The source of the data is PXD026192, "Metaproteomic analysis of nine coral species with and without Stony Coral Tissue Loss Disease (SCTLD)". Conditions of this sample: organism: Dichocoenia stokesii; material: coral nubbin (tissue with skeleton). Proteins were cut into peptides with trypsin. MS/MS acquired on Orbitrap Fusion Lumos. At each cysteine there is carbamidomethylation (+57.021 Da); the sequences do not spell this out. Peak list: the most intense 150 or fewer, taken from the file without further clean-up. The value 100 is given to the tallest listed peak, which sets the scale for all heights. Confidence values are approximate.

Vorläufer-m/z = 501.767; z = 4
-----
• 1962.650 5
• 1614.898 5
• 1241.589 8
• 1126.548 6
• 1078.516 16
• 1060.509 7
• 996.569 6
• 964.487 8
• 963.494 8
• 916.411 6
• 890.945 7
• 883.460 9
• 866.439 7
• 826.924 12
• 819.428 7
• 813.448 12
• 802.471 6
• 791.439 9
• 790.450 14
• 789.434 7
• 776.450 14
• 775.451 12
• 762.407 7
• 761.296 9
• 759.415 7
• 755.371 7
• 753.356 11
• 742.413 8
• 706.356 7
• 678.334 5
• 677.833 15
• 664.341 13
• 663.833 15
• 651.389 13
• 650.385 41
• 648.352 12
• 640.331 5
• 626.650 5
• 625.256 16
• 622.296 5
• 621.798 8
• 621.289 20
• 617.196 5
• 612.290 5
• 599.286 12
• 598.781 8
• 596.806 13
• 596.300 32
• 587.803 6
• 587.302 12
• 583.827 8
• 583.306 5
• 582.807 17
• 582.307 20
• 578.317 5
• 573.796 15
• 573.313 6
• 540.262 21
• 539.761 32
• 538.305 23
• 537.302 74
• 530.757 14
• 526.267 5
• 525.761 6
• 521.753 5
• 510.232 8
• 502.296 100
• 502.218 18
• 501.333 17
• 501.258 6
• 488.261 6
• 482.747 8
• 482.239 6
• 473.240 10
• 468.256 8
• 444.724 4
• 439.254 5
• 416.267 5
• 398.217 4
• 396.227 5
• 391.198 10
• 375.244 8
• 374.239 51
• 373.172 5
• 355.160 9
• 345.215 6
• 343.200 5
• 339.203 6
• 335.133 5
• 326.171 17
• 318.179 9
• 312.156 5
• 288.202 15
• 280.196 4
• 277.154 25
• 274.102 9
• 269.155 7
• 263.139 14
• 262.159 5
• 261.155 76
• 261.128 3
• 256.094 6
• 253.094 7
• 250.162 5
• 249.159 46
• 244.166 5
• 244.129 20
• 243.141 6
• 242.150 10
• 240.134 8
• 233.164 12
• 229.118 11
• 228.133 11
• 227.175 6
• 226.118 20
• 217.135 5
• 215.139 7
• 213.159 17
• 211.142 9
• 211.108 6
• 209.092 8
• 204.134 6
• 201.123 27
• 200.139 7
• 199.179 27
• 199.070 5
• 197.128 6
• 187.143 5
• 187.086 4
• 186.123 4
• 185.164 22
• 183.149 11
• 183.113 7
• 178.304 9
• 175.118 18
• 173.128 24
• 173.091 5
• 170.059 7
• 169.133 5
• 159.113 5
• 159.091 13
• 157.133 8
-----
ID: DGTVHDKPLDIYLYLNK
Confidence: 0.99
Theoretical neutral mass: 2003.0364 Da
Share of listed intensity explained: 36%
Bonds covered: 12 of 16
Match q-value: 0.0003
Observed mass: 2003.039 Da
Peak assignments: 261.155 is y2+; 537.302 is y4+; 374.239 is y3+; 650.385 is y5+; 539.761 is b10++; 596.300 is b11++; 538.305 is y4+ isotope; 540.262 is b10++ isotope; 244.129 is y2-NH3+; 326.171 is int PLD; 625.256 is b6+; 1078.516 is b10+; 677.833 is b12++; 530.757 is b10-H2O++; 596.806 is b11++ isotope; 651.389 is y5+ isotope; 587.302 is b11-H2O++; 813.448 is y6+; 753.356 is b7+; 473.240 is b9-H2O++; 391.198 is int YLN; 274.102 is b3+; 355.160 is b4-H2O+; 510.232 is b5+; 963.494 is b9+; 375.244 is y3+ isotope; 1060.509 is b10-H2O+; 269.155 is y4++; 256.094 is b3-H2O+; 587.803 is b11-H2O++ isotope; 262.159 is y2+ isotope; 439.254 is int PLDI; 373.172 is b4+; 678.334 is b12++ isotope